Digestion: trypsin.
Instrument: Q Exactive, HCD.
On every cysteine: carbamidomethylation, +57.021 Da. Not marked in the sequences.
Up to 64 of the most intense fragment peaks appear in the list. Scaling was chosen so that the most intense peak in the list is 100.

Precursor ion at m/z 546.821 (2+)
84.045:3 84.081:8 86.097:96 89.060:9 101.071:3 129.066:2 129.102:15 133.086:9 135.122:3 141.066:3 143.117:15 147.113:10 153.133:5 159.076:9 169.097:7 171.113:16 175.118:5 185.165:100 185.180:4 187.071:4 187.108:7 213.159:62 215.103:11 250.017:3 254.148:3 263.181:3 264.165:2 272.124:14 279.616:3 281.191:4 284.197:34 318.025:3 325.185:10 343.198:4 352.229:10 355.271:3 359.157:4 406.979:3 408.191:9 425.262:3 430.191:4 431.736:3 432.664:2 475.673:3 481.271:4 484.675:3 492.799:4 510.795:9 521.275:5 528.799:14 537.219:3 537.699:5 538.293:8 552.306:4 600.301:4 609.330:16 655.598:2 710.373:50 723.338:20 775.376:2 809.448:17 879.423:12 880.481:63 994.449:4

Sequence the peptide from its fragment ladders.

The precursor at m/z 546.821, charge 2+, has a neutral mass of 1091.627 Da.

y ions in order from the C-terminus, measured from water plus a proton (19.018):
y1 153.133: +134.115 = K(+6.02)
y2 281.191: +128.058 = Q
y3 352.229: +71.038 = A
y4 481.271: +129.042 = E
y5 552.306: +71.035 = A
y6 609.330: +57.024 = G
y7 710.373: +101.043 = T
y8 809.448: +99.075 = V
y9 880.481: +71.033 = A
Intact peptide (MH+) less the final y ion: 212.15 = a gap that fits L/I + V (order open)

b ladder as read from the N-terminus, with a proton (1.007) as the base:
b2 213.159: +212.152 = a gap that fits L/I + V (order open)
b3 284.197: +71.038 = A

Reading, N- to C-terminus: [gap 212.152]AVTGAEAQK[+6.0201] (unresolved stretches are given as masses).

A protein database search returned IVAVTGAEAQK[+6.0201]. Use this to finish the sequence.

The gap of 212.152 is IV, calculated 212.152.
Peptide mass: 1091.628 Da (calculated).

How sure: almost certain
Identified fragments: immonium E-H2O (84.045) | immonium L/I (86.097) | immonium Q (101.071) | int(GA) (129.066) | y1-H2O (135.122) | int(TG-H2O) (141.066) | int(VA-CO) (143.117) | y1 (153.133) | int(TG) (159.076) | int(VA) (171.113) | a2 (185.165) | b2 (213.159) | y2-H2O (263.181) | y2-NH3 (264.165) | int(AEA) (272.124) | y2 (281.191) | b3 (284.197) | y3 (352.229) | int(TGAE) (359.157) | y9-H2O^2+ (431.736) | y4 (481.271) | y5 (552.306) | y6 (609.330) | y7 (710.373) | y8 (809.448) | y9 (880.481)